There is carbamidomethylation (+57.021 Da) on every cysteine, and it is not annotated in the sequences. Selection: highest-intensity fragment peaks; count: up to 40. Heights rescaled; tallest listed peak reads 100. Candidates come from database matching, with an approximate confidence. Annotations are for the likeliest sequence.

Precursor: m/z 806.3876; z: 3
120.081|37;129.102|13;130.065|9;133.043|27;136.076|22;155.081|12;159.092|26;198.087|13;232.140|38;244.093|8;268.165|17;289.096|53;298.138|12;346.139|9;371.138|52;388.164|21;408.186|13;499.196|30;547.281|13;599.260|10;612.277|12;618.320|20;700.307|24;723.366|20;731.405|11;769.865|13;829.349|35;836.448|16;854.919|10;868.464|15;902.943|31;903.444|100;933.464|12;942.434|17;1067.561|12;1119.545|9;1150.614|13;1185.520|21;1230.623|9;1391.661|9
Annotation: [(120.081, "imm(F)"), (133.043, "imm(C(cam))"), (136.076, "imm(Y)"), (159.092, "imm(W)"), (346.139, "b3-18"), (599.260, "y4"), (700.307, "y5"), (829.349, "y6"), (933.464, "b8"), (942.434, "y7"), (1119.545, "b9"), (1185.520, "y9")]
Candidates, best first:
- DTFVKLDNWLNELETYCTR, strong, 90%
Elemental formula: C107H161N27O35S; Monoisotopic mass: 2416.1369 Da; Precursor mass error: +1.7 ppm; Bonds covered: 7 of 18; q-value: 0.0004; Species: Mus musculus; Observed mass: 2416.141 Da

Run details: Source organism: Mus musculus. Recorded for this sample: genotype: wild type; material: heart; extract: integral membrane fraction (carbonate-extracted); time: adult. Proteins were digested with trypsin.